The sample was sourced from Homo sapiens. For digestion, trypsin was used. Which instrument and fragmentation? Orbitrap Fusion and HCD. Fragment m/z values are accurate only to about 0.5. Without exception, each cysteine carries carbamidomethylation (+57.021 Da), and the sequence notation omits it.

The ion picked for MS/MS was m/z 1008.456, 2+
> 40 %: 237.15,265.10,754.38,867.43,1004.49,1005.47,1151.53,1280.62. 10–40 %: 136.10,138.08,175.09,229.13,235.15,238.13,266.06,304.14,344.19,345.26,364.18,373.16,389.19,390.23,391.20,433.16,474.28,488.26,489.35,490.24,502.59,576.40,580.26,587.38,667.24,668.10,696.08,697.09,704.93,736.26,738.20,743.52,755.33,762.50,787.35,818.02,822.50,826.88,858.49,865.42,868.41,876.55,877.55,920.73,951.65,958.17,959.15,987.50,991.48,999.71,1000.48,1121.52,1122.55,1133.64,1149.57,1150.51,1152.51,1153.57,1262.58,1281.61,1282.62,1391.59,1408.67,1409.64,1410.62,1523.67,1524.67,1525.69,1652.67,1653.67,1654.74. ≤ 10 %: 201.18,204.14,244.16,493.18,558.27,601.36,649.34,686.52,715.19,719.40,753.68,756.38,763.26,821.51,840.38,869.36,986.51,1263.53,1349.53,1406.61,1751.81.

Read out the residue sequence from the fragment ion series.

For the precursor at m/z 1008.456 in charge state 2+, the neutral mass is 2014.897 Da.

y ions read from the C-terminal end; the starting point is water plus a proton (19.018):
y1 175.09: +156.07 = R
y2 304.14: +129.05 = E
y3 433.16: +129.02 = E
y4 580.26: +147.10 = F
y5 667.24: +86.98 = S
y6 754.38: +87.14 = S
y7 867.43: +113.05 = L/I
y8 1004.49: +137.06 = H
y9 1151.53: +147.04 = F
y10 1280.62: +129.09 = E
y11 1408.67: +128.05 = K/Q
y12 1523.67: +115.00 = D
y13 1652.67: +129.00 = E
y14 1751.81: +99.14 = V
Mass difference, last y ion to MH+: 264.09 = a gap that could be T + Y

b ions: N-terminus first, starting mass one proton (1.007):
b2 265.10: +264.09 = a gap that could be T + Y
b3 364.18: +99.08 = V
b4 493.18: +129.00 = E
b6 736.26: +243.08 = a gap that could be D + K/Q, or E + N, or G + W, or R + S
b7 865.42: +129.16 = E
b9 1149.57: +284.15 = a gap that could be F + H, or H + M(+15.99), or K/Q + R
b10 1262.58: +113.01 = L/I
b11 1349.53: +86.95 = S

Partial sequence: <264.09>VED(K/Q)EFHLSSFEER. Leu and Ile weigh the same, so both are written L.

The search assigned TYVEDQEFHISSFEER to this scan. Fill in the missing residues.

TY accounts for the 264.09 gap (calc. 264.111).
Its calculated mass is 2014.891 Da, and the precursor gives 2014.897.

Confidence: 99%
Fragment matches:
* 136.10 = immonium Y
* 175.09 = y(1)
* 237.15 = a(2)
* 265.10 = b(2)
* 304.14 = y(2)
* 364.18 = b(3)
* 433.16 = y(3)
* 493.18 = b(4)
* 576.40 = y(9)++
* 580.26 = y(4)
* 667.24 = y(5)
* 704.93 = y(11)++
* 736.26 = b(6)
* 754.38 = y(6)
* 755.33 = y(6) M+1
* 762.50 = y(12)++
* 826.88 = y(13)++
* 865.42 = b(7)
* 867.43 = y(7)
* 868.41 = y(7) M+1
* 876.55 = y(14)++
* 958.17 = y(15)++
* 986.51 = y(8)-H2O
* 999.71 = prec-H2O++
* 1004.49 = y(8)
* 1005.47 = y(8) M+1
* 1121.52 = a(9)
* 1149.57 = b(9)
* 1150.51 = b(9) M+1
* 1151.53 = y(9)
* 1152.51 = y(9) M+1
* 1262.58 = b(10)
* 1280.62 = y(10)
* 1281.61 = y(10) M+1
* 1349.53 = b(11)
* 1391.59 = y(11)-NH3
* 1408.67 = y(11)
* 1409.64 = y(11) M+1
* 1523.67 = y(12)
* 1524.67 = y(12) M+1
* 1652.67 = y(13)
* 1653.67 = y(13) M+1
* 1751.81 = y(14)